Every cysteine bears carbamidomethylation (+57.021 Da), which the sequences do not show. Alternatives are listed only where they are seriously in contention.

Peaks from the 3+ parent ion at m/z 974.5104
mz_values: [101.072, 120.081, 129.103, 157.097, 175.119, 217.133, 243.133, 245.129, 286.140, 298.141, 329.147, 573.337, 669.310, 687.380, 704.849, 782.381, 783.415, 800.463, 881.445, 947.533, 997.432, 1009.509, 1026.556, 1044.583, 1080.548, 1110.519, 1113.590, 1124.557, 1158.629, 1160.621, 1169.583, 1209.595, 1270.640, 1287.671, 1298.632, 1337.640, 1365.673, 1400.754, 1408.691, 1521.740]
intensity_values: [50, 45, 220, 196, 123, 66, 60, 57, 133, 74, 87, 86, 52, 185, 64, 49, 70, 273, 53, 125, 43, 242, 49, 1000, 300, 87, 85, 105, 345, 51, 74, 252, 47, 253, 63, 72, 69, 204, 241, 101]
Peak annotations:
- 175.119: y1+ +R
- 573.337: y5+
- 687.380: y6+ +N
- 800.463: y7+ +L
- 947.533: y8+ +F
- 1044.583: y9+ +P
- 1158.629: y10+ +N
- 1287.671: y11+ +E
- 1400.754: y12+ +I
- 157.097: b1+ +(carb)-L
- 329.147: b3+ +GD
- 997.432: b9+
- 1110.519: b10+ +L
- 1209.595: b11+ +V
- 1337.640: b12+ +Q
- 1408.691: b13+ +A
- 704.849: b13++
- 1270.640: y11-NH3+
- 129.103: a1+
- 217.133: int(PF-CO)
- 243.133: int(IE)
- 245.129: int(PF)
- 286.140: int(GEV)
- 298.141: int(PAE)
- 101.072: Imm-Q
- 120.081: Imm-F
Best match: (carb)-LGDPAEYAHLVQAIIENPFLNGEVIR
P(correct): 0.75
Could also be: none of these 0.25

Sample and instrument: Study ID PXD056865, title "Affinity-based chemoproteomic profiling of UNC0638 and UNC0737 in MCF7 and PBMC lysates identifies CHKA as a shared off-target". Sample organism: Homo sapiens. Sample details: strain: MCF7; material: whole cell lysate; extract: affinity pull-down on immobilised UNC0965 (biotinylated UNC0638). The peptides result from digestion with trypsin. Spectrometer: Q Exactive. Processing: isotope clusters collapsed and converted to charge 1; other peaks left as measured.